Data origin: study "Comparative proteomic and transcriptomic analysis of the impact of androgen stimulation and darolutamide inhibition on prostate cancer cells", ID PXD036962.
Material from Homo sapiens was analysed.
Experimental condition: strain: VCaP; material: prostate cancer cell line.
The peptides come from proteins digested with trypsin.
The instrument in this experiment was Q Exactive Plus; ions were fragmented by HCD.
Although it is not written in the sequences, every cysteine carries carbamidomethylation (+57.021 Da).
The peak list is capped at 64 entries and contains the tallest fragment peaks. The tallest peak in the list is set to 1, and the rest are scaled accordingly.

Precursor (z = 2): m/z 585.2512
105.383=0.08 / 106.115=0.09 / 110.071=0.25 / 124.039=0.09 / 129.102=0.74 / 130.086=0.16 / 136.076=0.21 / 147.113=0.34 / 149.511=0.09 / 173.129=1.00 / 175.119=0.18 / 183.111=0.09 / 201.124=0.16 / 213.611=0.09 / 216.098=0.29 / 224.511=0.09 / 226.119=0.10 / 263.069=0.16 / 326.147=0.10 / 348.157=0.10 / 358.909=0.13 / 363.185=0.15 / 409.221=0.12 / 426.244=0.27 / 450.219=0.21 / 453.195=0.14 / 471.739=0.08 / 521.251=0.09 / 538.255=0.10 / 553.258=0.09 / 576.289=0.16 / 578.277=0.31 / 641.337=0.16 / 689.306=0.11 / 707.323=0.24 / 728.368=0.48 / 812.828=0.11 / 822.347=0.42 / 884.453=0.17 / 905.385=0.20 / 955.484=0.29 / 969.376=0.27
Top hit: SLM(+15.99)DEGASSEK
P(correct): 0.99
Mods: oxidation on M3
Bond coverage: 8 of 10
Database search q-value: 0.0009
Source protein: Retinoblastoma-binding protein 5 (RBBP5, Q15291)
Organism: Homo sapiens
Precursor neutral mass: 1168.488 Da
Termini: one end was not made by the enzyme
Explained peaks:
147.113 y1
363.185 y3
450.219 y4
521.251 y5
578.277 y6
707.323 y7
822.347 y8
969.376 y9
201.124 b2
348.157 b3
129.102 y1-H2O
130.086 y1-NH3
689.306 y7-H2O
905.385 y9-CH4SO
183.111 b2-H2O
173.129 a2
216.098 int GAS
263.069 int M(+15.99)D